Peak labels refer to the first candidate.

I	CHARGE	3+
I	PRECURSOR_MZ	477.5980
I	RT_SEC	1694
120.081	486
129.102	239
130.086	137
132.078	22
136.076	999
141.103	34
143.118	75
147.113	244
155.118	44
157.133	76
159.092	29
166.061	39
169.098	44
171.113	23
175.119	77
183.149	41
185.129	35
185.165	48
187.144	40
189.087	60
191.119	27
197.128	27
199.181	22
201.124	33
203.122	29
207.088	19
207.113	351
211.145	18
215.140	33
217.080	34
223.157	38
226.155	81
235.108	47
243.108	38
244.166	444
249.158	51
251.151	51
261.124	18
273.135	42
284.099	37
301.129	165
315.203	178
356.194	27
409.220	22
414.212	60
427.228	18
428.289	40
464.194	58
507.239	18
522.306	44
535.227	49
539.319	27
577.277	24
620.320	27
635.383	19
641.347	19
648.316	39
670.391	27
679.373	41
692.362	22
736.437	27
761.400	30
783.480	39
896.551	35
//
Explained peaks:
136.076 → imm Y
244.166 → y2
207.113 → a2
147.113 → y1
129.102 → y1-18
315.203 → y3
301.129 → int YH
130.086 → y1-17
226.155 → y2-18
157.133 → int IA-28
414.212 → int YHL
464.194 → int YYH
251.151 → int HL
535.227 → b4
235.108 → b2
169.098 → int AP
273.135 → int YH-28
428.289 → y4
783.480 → y7
648.316 → b5
243.108 → int NQ
223.157 → int HL-28
896.551 → y8
185.129 → int IA
141.103 → int AP-28
761.400 → b6
356.194 → int LNQ
539.319 → y5-17
620.320 → a5
670.391 → y6
577.277 → int YYHL
427.228 → int NQIA
507.239 → a4
Proposed peptide: AYYHLLNQIAPK (99%)
Modified residues: none
Formula: C68H103N17O17
Monoisotopic mass: 1429.7718 Da
Precursor error: +0.3 ppm
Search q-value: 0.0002
Protein: Plastin-1 (PLS1, P19179)
Position in protein: 300-311
Species: Gallus gallus
Observed mass: 1429.772 Da

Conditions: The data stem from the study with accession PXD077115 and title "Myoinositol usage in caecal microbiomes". Organism: Gallus gallus. Sample conditions: material: enrichment culture cell pellet from caecal digesta; treatment: 13C-labelled myo-inositol, 1 mM; dose: 1 mM; time: 8 hour incubation; medium: anaerobic minimal medium, 39 °C. Proteolysis: trypsin. Fragment spectra were generated by HCD and measured on Q Exactive HF.